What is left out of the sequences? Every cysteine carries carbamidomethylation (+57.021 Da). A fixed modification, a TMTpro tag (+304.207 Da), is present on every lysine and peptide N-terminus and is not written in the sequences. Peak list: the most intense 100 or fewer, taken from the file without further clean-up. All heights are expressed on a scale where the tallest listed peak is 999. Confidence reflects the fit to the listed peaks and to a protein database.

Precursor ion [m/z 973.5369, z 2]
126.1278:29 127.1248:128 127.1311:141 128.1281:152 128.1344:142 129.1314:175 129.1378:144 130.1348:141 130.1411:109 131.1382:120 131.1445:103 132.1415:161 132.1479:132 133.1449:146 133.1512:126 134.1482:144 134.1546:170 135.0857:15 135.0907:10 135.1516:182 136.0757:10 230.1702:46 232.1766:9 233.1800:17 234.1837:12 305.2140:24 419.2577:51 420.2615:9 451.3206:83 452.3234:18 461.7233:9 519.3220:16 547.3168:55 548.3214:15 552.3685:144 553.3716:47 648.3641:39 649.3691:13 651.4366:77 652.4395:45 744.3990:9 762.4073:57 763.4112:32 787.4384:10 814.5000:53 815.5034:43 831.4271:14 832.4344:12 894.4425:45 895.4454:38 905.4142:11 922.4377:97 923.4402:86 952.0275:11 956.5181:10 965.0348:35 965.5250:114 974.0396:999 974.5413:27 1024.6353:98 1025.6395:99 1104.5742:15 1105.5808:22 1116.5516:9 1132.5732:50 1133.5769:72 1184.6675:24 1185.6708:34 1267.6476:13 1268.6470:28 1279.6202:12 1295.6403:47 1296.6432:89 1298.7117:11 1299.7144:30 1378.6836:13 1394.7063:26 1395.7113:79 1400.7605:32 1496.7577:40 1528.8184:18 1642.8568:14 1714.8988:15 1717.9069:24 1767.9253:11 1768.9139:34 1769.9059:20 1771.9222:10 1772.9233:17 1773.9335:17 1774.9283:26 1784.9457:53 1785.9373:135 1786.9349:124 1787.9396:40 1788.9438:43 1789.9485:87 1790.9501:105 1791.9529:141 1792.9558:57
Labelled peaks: 126.1278 (reporter), 127.1248 (reporter), 127.1311 (reporter), 128.1281 (reporter), 128.1344 (reporter), 129.1314 (reporter), 129.1378 (reporter), 130.1348 (reporter), 130.1411 (reporter), 131.1382 (reporter), 131.1445 (reporter), 132.1415 (reporter), 132.1479 (reporter), 133.1449 (reporter), 133.1512 (reporter), 134.1482 (reporter), 134.1546 (reporter), 135.1516 (reporter), 136.0757 (imm Y), 305.2140 (intact tag), 419.2577 (b1), 420.2615 (b1 13C), 451.3206 (y1), 452.3234 (y1 13C), 519.3220 (a2), 547.3168 (b2), 548.3214 (b2 13C), 552.3685 (y2), 553.3716 (y2 13C), 648.3641 (b3), 649.3691 (b3 13C), 651.4366 (y3), 652.4395 (y3 13C), 744.3990 (b4-18), 762.4073 (b4), 763.4112 (b4 13C), 814.5000 (y4), 815.5034 (y4 13C), 894.4425 (a5), 895.4454 (a5 13C), 905.4142 (b5-17), 922.4377 (b5), 923.4402 (b5 13C), 1024.6353 (y6), 1025.6395 (y6 13C), 1104.5742 (a7), 1132.5732 (b7), 1184.6675 (y7), 1185.6708 (y7 13C), 1267.6476 (a8), 1295.6403 (b8), 1298.7117 (y8), 1394.7063 (b9)
Call: NQTNCPLYVTK (confidence 99%)
Intensity explained: 59%; Backbone bonds with an ion: 9 of 10; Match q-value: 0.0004; Species: Mus musculus

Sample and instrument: Organism: Mus musculus. Conditions of this sample: extract: streptavidin-enriched biotinylated proteins; fraction: fraction 8. Digestion of the proteins employed trypsin. Note that fragmentation was by HCD.